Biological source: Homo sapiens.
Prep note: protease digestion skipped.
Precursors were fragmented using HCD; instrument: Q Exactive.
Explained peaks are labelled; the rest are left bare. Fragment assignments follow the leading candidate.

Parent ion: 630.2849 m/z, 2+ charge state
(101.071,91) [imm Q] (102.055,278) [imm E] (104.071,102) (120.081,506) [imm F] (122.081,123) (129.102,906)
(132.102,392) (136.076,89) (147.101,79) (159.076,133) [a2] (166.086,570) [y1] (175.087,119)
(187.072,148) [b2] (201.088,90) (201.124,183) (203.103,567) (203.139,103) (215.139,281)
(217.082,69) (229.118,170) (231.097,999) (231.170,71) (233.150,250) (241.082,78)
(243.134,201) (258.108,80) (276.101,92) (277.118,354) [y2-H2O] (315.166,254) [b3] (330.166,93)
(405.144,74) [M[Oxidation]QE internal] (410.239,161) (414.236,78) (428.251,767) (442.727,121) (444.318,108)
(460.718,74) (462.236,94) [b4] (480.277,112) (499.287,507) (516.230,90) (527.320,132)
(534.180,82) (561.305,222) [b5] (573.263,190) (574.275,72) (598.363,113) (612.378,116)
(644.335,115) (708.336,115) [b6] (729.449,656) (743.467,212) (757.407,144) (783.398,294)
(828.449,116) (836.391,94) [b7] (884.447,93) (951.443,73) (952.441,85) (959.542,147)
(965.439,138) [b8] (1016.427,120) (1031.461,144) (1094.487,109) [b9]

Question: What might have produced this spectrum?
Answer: GEKFVM[Oxidation]QEEF (prob. 99%)